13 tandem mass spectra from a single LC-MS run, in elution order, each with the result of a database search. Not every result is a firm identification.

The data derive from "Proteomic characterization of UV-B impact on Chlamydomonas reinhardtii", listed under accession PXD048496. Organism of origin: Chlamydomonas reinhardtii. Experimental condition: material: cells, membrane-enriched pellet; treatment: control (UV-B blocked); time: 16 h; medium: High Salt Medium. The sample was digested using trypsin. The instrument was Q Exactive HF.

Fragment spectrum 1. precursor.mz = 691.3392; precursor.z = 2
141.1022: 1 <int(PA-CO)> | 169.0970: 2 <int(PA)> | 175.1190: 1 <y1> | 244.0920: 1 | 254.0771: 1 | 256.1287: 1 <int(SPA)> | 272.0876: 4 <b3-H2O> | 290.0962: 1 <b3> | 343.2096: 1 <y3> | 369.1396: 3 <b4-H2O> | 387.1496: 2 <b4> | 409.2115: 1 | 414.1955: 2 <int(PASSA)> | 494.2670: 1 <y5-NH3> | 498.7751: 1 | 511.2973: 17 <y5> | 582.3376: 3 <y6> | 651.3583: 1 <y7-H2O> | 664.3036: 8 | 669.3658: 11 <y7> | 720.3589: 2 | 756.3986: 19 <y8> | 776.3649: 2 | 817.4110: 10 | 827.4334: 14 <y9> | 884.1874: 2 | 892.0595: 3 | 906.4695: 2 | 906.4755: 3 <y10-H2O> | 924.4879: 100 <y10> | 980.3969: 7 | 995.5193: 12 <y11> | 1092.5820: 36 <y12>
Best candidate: (fo)-SSSPAPASSAPAPAR
Reliability: probable
Mods: formylation on the N-terminus; Chemical formula: C57H92N18O22; Precursor mass error: +0.4 ppm; Residues the ladder does not order: S1-S3, P11-A12, P13-A14

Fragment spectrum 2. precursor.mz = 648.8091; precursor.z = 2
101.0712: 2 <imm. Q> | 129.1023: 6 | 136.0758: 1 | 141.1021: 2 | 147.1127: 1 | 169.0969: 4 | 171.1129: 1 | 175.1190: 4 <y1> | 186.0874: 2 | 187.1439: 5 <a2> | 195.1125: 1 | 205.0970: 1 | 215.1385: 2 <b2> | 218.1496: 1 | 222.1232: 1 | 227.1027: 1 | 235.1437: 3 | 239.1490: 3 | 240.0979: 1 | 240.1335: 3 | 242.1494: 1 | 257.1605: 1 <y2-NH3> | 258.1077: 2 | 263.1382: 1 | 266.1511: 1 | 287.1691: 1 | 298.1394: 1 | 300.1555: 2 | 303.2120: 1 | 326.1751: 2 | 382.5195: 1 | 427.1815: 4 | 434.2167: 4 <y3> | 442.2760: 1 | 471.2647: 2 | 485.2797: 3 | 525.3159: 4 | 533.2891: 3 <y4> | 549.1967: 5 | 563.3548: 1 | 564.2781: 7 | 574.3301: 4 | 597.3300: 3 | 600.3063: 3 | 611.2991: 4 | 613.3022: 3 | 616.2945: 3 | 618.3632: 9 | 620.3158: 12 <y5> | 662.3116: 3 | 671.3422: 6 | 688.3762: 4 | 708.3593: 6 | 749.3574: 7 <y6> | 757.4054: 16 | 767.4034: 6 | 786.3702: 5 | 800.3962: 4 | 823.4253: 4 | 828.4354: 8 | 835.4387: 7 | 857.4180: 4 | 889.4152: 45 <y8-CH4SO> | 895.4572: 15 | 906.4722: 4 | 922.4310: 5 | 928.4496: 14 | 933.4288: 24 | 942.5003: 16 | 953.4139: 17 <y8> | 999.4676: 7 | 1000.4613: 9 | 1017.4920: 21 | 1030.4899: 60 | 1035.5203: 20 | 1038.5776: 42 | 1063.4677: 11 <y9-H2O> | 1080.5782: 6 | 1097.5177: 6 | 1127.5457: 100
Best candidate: TLQGM(ox)ESVC(cam)VR with an M+1 precursor
Reliability: probable
Mods: oxidation on M5 and carbamidomethylation on C9; Chemical formula: C51H90N16O19S2; Protein: T-complex protein 1 subunit delta (CHLRE_05g234639v5, A0A2K3DSK9); Location: 429-439; Residues the ladder does not order: T1-L2, G4-M5, C9-V10

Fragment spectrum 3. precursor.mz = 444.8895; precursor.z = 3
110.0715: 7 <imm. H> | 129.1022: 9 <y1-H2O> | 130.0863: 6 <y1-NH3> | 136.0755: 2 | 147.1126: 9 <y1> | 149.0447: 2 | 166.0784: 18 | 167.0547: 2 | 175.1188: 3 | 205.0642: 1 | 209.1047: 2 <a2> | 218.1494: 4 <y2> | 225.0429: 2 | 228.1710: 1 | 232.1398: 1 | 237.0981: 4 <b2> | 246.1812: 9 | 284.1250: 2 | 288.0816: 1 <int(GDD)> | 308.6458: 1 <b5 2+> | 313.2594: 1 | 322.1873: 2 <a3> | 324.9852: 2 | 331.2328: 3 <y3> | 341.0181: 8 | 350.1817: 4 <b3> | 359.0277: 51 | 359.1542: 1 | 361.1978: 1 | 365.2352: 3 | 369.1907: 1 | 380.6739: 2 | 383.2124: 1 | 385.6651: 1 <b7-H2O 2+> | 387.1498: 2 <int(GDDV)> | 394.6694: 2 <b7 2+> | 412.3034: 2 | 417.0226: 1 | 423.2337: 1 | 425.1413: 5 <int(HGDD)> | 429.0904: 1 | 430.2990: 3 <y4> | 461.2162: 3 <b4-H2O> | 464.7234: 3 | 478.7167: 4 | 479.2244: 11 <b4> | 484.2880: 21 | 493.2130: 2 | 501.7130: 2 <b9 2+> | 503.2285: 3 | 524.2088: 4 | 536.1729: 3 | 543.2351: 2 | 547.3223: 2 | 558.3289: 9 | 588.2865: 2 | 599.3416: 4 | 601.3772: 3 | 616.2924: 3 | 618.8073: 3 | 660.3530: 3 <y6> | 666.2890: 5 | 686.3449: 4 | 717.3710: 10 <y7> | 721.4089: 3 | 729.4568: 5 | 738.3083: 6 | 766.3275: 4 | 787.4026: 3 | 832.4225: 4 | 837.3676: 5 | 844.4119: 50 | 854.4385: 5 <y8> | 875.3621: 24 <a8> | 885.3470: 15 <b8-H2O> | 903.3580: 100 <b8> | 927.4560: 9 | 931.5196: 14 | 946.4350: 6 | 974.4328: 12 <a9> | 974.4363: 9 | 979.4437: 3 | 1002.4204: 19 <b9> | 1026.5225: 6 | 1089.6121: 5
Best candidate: (fo)-HALEHGDDVLAK
Reliability: probable
Mods: formylation on the N-terminus; Chemical formula: C57H89N17O20; Precursor mass error: -0.2 ppm; Protein: Uncharacterized protein (CHLRE_17g701700v5, A8IQB8); Location: 240-251; Residues the ladder does not order: H1-A2

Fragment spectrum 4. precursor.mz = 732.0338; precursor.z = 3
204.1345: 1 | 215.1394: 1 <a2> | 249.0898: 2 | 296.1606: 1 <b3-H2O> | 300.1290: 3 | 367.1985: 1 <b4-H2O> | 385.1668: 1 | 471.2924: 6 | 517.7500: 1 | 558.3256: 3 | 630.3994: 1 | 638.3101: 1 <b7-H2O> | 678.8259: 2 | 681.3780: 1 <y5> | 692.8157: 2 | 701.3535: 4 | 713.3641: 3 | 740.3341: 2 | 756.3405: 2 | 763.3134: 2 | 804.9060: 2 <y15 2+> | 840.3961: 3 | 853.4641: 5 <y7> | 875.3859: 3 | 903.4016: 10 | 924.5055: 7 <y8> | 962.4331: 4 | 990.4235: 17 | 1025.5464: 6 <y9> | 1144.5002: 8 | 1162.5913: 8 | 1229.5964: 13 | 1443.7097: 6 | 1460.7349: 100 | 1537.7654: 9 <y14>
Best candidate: ELAAAEAPSAEQTAATQHQLR with an M+1 precursor
Reliability: probable
Mods: none; Chemical formula: C91H149N29O34; Protein: Ubiquitin-like domain-containing protein (CHLRE_03g173600v5, A0A2K3DX87); Location: 367-387; Residues the ladder does not order: E1-E6, P8-Q12, A15-T16, Q17-R21

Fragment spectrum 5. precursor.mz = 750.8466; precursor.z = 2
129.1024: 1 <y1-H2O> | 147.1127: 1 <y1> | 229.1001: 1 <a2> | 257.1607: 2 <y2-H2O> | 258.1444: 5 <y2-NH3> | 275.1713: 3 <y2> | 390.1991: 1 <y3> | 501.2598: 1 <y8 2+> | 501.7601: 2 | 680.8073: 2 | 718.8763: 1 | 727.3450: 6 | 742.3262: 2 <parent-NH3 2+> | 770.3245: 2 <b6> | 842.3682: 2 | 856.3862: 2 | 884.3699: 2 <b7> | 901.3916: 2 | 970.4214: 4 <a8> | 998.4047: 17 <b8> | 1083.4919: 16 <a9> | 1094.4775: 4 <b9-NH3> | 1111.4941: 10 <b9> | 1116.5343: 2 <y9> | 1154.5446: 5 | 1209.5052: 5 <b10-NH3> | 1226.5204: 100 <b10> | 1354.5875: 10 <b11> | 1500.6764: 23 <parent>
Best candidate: C(pyrocam)LQDNRNNLDQK
Reliability: favoured

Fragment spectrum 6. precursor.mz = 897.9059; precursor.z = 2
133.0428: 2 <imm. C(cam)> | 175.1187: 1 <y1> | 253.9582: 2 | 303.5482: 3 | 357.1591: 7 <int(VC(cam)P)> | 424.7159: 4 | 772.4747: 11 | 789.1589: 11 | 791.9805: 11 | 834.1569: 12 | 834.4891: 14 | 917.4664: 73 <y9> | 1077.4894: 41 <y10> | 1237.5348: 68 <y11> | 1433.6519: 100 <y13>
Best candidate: TVC(cam)PVC(cam)C(cam)PGSSATIER with an M+1 precursor
Reliability: probable
Mods: carbamidomethylation on C3, carbamidomethylation on C6 and carbamidomethylation on C7; Chemical formula: C71H120N22O26S3; Protein: DNA-directed RNA polymerase subunit beta (CHLRE_07g322176v5, A0A2K3DJ39); Location: 1006-1021; Residues the ladder does not order: T1-C3, P4-V5, P8-E15

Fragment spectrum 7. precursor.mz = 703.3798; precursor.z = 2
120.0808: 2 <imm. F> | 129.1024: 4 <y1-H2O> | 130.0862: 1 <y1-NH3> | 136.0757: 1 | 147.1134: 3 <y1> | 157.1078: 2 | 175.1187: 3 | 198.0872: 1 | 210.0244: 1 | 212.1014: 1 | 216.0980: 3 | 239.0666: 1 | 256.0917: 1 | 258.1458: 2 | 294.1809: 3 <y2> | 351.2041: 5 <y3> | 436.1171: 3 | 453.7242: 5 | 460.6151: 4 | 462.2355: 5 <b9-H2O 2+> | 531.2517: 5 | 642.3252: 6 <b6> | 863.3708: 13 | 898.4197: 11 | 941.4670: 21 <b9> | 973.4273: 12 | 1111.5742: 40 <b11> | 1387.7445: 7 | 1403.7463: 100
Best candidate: RPAESTPTTLGFK with an M+1 precursor
Reliability: probable
Mods: none; Chemical formula: C62H101N17O20; Protein: Uncharacterized protein (CHLRE_02g085950v5, A0A2K3E0W8); Location: 69-81; Residues the ladder does not order: R1-T6, P7-T9

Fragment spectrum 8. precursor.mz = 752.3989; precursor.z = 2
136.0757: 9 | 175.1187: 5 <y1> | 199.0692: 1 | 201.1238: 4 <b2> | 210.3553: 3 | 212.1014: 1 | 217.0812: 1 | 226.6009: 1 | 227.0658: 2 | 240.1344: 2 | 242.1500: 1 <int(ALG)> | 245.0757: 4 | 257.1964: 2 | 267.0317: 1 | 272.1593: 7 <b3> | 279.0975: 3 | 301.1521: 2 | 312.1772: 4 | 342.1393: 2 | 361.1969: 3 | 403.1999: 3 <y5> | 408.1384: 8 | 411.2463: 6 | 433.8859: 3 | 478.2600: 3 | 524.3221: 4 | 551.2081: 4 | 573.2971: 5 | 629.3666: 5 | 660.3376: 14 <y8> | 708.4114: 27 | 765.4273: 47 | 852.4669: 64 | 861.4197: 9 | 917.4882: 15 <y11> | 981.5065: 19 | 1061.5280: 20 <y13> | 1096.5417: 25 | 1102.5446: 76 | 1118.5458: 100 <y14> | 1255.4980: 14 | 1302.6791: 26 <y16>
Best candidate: TVALGGSGTVSAVGGGGR with an M+1 precursor
Reliability: probable
Mods: none; Chemical formula: C61H107N21O23; Protein: RING-type domain-containing protein (CHLRE_36g759597v5, A0A2K3CMU6); Residues the ladder does not order: T1-V2, G6-S7, G8-V10, S11-V13

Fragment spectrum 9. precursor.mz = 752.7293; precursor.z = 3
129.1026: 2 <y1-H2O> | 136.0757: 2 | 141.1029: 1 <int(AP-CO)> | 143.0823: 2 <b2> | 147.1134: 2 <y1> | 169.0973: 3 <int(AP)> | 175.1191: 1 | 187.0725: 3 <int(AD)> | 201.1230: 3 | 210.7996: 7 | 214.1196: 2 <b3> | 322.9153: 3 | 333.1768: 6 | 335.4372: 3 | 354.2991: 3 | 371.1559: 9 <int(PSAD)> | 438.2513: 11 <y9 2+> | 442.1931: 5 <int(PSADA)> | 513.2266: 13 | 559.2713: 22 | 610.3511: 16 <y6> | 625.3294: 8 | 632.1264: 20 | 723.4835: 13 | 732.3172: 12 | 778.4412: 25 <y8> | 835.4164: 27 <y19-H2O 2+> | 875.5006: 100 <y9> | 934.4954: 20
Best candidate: AAAPASVSAPSADAAAAPPAPAPTPK with an M+1 precursor
Reliability: uncertain

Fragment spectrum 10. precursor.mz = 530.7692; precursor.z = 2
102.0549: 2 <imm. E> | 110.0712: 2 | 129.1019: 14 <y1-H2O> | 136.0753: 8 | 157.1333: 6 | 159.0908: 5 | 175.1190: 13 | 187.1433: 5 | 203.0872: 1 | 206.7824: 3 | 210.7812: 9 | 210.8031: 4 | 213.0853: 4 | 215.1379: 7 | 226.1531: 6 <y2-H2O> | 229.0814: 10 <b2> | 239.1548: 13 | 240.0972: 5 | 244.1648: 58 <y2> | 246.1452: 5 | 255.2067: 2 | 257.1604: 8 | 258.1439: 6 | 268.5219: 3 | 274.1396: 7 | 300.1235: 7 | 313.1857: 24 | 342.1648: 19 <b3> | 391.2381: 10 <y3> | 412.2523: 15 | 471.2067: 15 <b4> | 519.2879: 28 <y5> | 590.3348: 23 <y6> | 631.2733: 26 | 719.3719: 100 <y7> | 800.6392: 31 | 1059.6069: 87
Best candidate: (fo)-EAIEAAGFPK
Reliability: probable
Mods: formylation on the N-terminus; Chemical formula: C48H73N11O16; Precursor mass error: +0.2 ppm; Protein: Mitochondrial substrate carrier protein (CHLRE_16g672650v5, A0A2K3CVN0); Location: 169-178; Residues the ladder does not order: E1-A2, A6-G7, P9-K10

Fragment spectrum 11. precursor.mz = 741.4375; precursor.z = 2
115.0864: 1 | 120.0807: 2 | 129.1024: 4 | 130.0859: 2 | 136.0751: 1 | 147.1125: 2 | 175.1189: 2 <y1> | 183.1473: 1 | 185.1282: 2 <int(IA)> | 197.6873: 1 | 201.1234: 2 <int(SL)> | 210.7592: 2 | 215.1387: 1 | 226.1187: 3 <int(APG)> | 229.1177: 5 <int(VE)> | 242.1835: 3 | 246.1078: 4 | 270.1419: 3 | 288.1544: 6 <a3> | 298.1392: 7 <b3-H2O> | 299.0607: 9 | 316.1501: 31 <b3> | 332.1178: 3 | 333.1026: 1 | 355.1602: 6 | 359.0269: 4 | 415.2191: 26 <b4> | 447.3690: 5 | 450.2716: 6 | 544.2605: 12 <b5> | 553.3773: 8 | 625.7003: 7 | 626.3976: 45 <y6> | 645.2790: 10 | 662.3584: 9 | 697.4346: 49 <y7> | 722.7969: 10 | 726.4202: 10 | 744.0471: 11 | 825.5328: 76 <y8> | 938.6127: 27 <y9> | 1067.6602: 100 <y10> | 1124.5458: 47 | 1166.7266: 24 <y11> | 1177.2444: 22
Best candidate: (fo)-SSLVEIKAPGIIAR
Reliability: probable
Mods: formylation on the N-terminus; Chemical formula: C66H116N18O20; Precursor mass error: -0.6 ppm; Protein: ATP synthase subunit alpha (atpA, Q96550); Location: 189-202; Residues the ladder does not order: S1-L3, P9-A13

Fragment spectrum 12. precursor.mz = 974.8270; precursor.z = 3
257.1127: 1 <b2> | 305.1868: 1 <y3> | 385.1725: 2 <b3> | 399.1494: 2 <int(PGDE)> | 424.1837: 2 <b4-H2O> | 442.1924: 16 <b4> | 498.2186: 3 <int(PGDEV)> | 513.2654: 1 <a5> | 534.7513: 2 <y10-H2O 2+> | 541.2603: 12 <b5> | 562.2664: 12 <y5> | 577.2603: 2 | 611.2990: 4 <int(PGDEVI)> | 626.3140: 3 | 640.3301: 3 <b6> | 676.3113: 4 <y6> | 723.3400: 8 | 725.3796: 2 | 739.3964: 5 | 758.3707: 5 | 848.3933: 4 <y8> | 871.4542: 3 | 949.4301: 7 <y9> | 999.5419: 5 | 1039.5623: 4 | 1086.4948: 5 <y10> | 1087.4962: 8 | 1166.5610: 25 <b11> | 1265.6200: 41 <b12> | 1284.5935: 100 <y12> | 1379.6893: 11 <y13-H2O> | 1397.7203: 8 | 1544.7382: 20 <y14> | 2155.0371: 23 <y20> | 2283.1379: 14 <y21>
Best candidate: (fo)-VEQGVVKPGDEVIFLPTHTTANPC(cam)TGK
Reliability: probable
Mods: formylation on the N-terminus and carbamidomethylation on C24; Chemical formula: C128H204N34O42S; Precursor mass error: -0.0 ppm; Residues the ladder does not order: V1-E2, P8-E11, F14-L15, P16-T17, T20-A21, P23-C24, T25-K27

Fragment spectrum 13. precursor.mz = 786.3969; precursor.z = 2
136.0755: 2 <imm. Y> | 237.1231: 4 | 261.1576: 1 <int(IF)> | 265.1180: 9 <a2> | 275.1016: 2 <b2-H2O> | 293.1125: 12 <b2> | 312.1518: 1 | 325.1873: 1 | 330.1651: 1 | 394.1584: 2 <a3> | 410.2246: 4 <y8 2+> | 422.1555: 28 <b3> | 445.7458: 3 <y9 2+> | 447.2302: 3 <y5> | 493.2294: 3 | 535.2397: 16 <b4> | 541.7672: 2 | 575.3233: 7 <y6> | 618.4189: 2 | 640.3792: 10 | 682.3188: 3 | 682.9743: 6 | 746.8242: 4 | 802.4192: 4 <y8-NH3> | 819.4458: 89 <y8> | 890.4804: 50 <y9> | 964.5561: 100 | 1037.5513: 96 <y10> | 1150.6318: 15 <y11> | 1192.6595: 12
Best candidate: (fo)-TYEIFAPFKGTGGR
Reliability: probable
Mods: formylation on the N-terminus; Chemical formula: C73H106N18O21; Precursor mass error: +0.8 ppm; Residues the ladder does not order: T1-Y2, P7-F8, G10-R14